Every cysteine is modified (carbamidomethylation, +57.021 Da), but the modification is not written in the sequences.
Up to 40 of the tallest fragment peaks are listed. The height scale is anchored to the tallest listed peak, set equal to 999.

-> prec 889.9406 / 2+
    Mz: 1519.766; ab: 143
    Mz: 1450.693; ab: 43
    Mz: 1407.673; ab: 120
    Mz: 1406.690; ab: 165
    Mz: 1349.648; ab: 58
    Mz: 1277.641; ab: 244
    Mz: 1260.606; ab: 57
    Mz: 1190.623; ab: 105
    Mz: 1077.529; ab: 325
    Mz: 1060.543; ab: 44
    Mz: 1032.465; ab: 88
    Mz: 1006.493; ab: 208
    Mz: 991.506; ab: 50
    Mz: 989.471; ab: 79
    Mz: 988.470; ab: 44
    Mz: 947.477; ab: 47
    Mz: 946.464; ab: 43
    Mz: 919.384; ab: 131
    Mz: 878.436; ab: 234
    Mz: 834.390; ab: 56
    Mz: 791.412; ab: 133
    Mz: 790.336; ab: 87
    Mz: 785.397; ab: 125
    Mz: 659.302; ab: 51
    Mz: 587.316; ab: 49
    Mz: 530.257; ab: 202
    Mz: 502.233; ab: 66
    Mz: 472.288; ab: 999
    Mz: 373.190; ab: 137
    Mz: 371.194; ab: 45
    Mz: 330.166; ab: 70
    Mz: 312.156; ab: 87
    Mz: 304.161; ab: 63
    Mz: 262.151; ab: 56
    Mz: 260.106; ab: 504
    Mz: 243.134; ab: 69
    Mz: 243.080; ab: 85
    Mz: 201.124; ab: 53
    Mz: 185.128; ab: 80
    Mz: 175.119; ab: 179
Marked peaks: y1 at 175.12, LA internal at 185.13, SL internal at 201.12, b2-NH3 at 243.08, LE internal at 243.13, b2 at 260.11, y2 at 262.15, LES-H2O internal at 312.16, LES internal at 330.17, QLE internal at 371.19, b3 at 373.19, y4 at 472.29, b4 at 502.23, y10-H2O++ at 530.26, y5 at 587.32, y7 at 791.41, y8 at 878.44, b9 at 988.47, y9-NH3 at 989.47, y9 at 1006.49, y10 at 1077.53, y11 at 1190.62, y12-NH3 at 1260.61, y12 at 1277.64, y13 at 1406.69, y14 at 1519.77
Leading candidate: MQLESLAQSGFDPLSR (prob. 0.99)
Elemental formula: C76H123N21O26S
Bond coverage: 12 of 15
From protein: Benzoyl-CoA oxygenase, B subunit (boxB, Q5LM63)
Location: 221-236
Protein's organism: Ruegeria pomeroyi
Order taken from the database: M1-Q2, G10-F11, P13-L14
Probable second peptide in the scan: DGYEVTEGGATLSGADLLEMEPEER, 3+, precursor 890.06. Ions: y2 at 304.16, y5 at 659.30, y6 at 790.34, y7 at 919.38, y8 at 1032.47

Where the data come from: Species in the dataset: Alteromonas macleodii and Ruegeria pomeroyi DSS-3. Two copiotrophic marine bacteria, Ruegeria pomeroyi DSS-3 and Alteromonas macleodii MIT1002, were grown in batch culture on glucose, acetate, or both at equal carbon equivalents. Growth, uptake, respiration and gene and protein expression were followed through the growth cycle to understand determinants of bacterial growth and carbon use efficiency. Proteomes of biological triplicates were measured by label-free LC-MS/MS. Recorded for this sample: strain: DSS-3; material: cells; medium: acetate. Digest: trypsin. Instrument: Orbitrap Fusion.